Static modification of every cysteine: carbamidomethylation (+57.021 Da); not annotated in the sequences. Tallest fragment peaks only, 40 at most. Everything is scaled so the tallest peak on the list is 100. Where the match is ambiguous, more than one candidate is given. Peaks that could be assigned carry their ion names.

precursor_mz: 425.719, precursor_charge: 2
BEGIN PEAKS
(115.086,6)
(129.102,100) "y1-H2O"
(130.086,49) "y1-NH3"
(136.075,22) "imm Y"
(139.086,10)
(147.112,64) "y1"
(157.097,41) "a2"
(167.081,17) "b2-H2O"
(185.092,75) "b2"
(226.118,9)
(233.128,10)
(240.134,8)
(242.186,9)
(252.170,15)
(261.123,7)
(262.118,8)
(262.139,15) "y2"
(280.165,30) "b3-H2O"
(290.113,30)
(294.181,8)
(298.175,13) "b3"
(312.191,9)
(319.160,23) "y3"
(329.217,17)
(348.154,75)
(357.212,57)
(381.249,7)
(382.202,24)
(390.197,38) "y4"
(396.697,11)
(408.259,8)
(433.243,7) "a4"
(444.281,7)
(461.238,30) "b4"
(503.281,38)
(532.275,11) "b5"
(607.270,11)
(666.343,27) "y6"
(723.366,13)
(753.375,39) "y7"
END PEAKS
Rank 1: PSLYAGDK, 90%
Mods: none; Elemental formula: C38H59N9O13; Share of listed intensity explained: 60%; Backbone bonds with an ion: 7 of 7; Neutral mass: 849.423 Da

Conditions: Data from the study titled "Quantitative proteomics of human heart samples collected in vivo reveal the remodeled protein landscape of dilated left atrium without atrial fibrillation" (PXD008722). The sample is from Homo sapiens. The sample: material: right atrium biopsy; clinical group: mitral valve regurgitation; fraction: 3. The enzyme used for digestion was trypsin. Spectra were recorded on Q Exactive using HCD fragmentation.